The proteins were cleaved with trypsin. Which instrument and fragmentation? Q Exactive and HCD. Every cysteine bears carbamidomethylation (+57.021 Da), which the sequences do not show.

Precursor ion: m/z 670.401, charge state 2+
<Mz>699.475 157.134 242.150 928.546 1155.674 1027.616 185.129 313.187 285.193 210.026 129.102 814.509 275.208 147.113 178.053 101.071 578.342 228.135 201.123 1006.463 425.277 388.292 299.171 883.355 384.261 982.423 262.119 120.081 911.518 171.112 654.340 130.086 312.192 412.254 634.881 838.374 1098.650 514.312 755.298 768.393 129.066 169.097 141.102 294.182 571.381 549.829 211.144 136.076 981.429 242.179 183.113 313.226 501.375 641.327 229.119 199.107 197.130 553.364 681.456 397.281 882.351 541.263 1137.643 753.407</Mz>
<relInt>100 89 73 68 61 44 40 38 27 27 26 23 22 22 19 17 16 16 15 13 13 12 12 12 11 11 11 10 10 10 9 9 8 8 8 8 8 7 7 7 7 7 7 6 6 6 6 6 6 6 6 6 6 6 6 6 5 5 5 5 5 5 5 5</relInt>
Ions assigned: internal-GA-CO = 101.071, internal-GA = 129.066, y1-H2O = 129.102, y1-NH3 = 130.086, y1 = 147.113, a2 = 157.134, internal-LG = 171.112, b2 = 185.129, internal-PT = 199.107, internal-GAV = 228.135, b3 = 242.150, y2 = 275.208, a4 = 285.193, internal-PTL-H2O = 294.182, internal-PTL = 312.192, b4 = 313.187, a5 = 384.261, y3 = 388.292, b5 = 412.254, internal-PTLL = 425.277, y4 = 501.375, y9++ = 514.312, y10++ = 549.829, y11++ = 578.342, y12++ = 634.881, b7 = 641.327, y6 = 699.475, y7 = 814.509, y8-NH3 = 911.518, y8 = 928.546, y9 = 1027.616, y10 = 1098.650, y11 = 1155.674
Matches:
1. ALGAVNDPTLLKK	confident, 99%
Modified residues: none
Backbone bonds with an ion: 11 of 12
Precursor neutral mass: 1338.787 Da
Order taken from the database: P8-T9